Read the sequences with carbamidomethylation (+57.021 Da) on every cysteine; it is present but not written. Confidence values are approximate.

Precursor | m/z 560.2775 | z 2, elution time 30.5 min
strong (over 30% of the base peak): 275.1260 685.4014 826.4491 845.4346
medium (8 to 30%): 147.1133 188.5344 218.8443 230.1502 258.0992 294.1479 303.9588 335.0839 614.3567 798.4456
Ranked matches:
- HHCAAITPGR, 0.90
Modified residues: only the fixed ones; Formula: C46H74N18O13S; Monoisotopic mass: 1118.5403 Da; Precursor error: +0.1 ppm; Cleavages seen: 3 of 9; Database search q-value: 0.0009; Protein's organism: Homo sapiens; Observed mass: 1118.540 Da
Assignments: 275.1260 = b2, 614.3567 = y6, 685.4014 = y7, 845.4346 = y8

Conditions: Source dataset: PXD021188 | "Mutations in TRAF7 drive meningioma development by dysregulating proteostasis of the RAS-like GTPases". The biological material was derived from Homo sapiens. For digestion, trypsin was used. MS instrument: Q Exactive HF.